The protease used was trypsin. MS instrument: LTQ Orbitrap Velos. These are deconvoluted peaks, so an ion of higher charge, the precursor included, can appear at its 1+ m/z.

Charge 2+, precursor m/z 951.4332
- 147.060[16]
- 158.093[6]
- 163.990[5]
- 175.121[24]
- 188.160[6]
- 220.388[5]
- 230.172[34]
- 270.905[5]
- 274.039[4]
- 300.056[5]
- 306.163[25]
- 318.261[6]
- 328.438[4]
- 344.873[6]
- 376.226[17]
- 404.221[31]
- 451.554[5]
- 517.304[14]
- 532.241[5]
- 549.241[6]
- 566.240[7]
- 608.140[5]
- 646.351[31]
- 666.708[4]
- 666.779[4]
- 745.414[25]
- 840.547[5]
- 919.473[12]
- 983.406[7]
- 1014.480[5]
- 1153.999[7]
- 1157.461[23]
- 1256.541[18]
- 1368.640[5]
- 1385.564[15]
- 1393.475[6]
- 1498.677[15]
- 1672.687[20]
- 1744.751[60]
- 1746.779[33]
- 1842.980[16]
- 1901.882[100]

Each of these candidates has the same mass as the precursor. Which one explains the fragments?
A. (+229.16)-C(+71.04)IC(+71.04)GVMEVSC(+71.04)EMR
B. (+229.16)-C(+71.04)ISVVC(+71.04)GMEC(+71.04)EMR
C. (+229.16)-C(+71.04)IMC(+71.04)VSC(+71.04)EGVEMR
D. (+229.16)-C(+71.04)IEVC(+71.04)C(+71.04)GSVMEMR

Chosen: D ((+229.16)-C(+71.04)IEVC(+71.04)C(+71.04)GSVMEMR). Matching the b and y ions to the spectrum gives 6 for A, 6 for B, 6 for C and 13 for D.

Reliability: 0.99
Labelled peaks: 1901.882 [precursor], 230.172 [whole tag], 404.221 [b1], 646.351 [b3], 306.163 [y2], 745.414 [b4], 175.121 [y1], 1157.461 [y9], 1256.541 [y10], 376.226 [a1], 1385.564 [y11], 1498.677 [y12], 517.304 [b2], 919.473 [b5], 983.406 [y8], 566.240 [y4], 158.093 [y1-NH3]